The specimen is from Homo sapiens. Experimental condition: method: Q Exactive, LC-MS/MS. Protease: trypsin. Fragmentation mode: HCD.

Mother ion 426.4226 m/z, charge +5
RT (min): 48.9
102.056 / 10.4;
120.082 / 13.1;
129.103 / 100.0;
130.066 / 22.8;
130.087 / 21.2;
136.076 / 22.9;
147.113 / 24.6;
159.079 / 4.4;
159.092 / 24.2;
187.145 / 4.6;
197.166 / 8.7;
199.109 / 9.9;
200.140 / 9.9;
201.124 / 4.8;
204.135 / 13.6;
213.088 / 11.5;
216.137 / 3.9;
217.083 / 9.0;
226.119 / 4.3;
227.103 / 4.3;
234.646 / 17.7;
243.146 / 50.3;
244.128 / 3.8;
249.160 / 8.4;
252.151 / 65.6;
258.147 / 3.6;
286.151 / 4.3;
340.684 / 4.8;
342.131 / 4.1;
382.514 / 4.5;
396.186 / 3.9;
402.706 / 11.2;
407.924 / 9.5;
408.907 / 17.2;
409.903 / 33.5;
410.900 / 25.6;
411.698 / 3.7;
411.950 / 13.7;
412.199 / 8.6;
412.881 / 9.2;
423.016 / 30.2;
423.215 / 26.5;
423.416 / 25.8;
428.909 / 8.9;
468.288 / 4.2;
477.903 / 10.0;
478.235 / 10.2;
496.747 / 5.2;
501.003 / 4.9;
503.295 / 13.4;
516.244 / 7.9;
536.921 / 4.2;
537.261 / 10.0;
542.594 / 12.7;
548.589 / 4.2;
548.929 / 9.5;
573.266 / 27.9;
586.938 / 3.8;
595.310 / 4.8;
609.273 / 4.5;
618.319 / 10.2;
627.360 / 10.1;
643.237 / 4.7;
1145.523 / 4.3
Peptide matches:
- KIKDPDASKPEDWDERAK | firm
Mods: none
Elemental formula: C92H146N26O32
Calculated mass: 2127.0596 Da
Mass error: +8.0 ppm
Bond coverage: 8 of 17
Protein match: Calreticulin (CALR, P27797)
Position in protein: 207-224
Taxon: Homo sapiens
Measured neutral mass: 2127.077 Da
Stretches of unproven order: K1-K3, D4-P5, A7-K9, P10-D12, E15-A17
Interpreted peaks:
102.056 / 10.4 = Imm-E;
120.082 / 13.1 = ?;
129.103 / 100.0 = y(1)-H2O;
130.066 / 22.8 = ?;
130.087 / 21.2 = y(1)-NH3;
136.076 / 22.9 = ?;
147.113 / 24.6 = y(1);
159.079 / 4.4 = internal AS;
159.092 / 24.2 = Imm-W;
187.145 / 4.6 = ?;
197.166 / 8.7 = ?;
199.109 / 9.9 = internal PE-CO;
200.140 / 9.9 = y(2)-H2O;
201.124 / 4.8 = y(2)-NH3;
204.135 / 13.6 = ?;
213.088 / 11.5 = internal DP;
216.137 / 3.9 = internal SK;
217.083 / 9.0 = ?;
226.119 / 4.3 = ?;
227.103 / 4.3 = internal PE;
234.646 / 17.7 = b(4)-NH3++;
243.146 / 50.3 = y(4)-H2O++;
244.128 / 3.8 = internal KD;
249.160 / 8.4 = ?;
252.151 / 65.6 = y(4)++;
258.147 / 3.6 = ?;
286.151 / 4.3 = internal ER;
340.684 / 4.8 = b(6)-NH3++;
342.131 / 4.1 = internal PED;
382.514 / 4.5 = y(9)+++;
396.186 / 3.9 = ?;
402.706 / 11.2 = y(6)++;
407.924 / 9.5 = ?;
408.907 / 17.2 = ?;
409.903 / 33.5 = ?;
410.900 / 25.6 = ?;
411.698 / 3.7 = ?;
411.950 / 13.7 = ?;
412.199 / 8.6 = ?;
412.881 / 9.2 = ?;
423.016 / 30.2 = precursor-NH3^5;
423.215 / 26.5 = precursor-NH3^5 iso1;
423.416 / 25.8 = precursor-NH3^5 iso2;
428.909 / 8.9 = ?;
468.288 / 4.2 = b(4)-NH3;
477.903 / 10.0 = y(12)+++;
478.235 / 10.2 = y(12)+++ iso1;
496.747 / 5.2 = ?;
501.003 / 4.9 = ?;
503.295 / 13.4 = y(4);
516.244 / 7.9 = y(13)+++;
536.921 / 4.2 = ?;
537.261 / 10.0 = ?;
542.594 / 12.7 = b(14)+++;
548.589 / 4.2 = ?;
548.929 / 9.5 = ?;
573.266 / 27.9 = y(9)++;
586.938 / 3.8 = y(15)+++;
595.310 / 4.8 = ?;
609.273 / 4.5 = ?;
618.319 / 10.2 = y(5);
627.360 / 10.1 = ?;
643.237 / 4.7 = internal PEDWD;
1145.523 / 4.3 = y(9)